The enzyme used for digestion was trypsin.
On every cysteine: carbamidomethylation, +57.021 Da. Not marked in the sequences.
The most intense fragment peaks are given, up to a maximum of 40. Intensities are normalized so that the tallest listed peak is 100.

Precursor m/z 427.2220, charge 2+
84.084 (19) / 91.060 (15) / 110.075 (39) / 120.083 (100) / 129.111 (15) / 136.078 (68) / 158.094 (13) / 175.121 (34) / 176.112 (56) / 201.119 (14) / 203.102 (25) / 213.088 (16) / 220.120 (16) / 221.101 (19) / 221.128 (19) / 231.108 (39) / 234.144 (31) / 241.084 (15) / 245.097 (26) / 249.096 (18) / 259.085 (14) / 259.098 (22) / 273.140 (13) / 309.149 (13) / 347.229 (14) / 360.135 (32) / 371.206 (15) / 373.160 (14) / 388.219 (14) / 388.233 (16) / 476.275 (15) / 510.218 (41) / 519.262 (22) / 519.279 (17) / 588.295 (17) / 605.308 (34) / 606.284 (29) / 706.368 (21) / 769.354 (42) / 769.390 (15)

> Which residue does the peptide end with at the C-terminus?
Lysine, K.

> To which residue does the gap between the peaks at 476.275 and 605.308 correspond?
A difference of 129.033 is observed; it matches glutamate (E), residue mass 129.043.

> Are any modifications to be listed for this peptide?
Negative.

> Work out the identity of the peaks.
immonium F (120.083) | a2 (221.128) | b2-H2O (231.108) | y2 (234.144) | y3 (347.229) | y4 (476.275) | y5-NH3 (588.295) | y5 (605.308) | y6 (706.368)

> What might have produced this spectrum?
FTEEISK (confident, 98%)

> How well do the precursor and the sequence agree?
The error is +7.7 ppm relative to the theoretical m/z of 427.2187.

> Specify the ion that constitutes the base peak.
m/z: 120.083 | Ion: immonium F | Description: the immonium ion of phenylalanine

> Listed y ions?
y2, y3, y4, y5 and y6.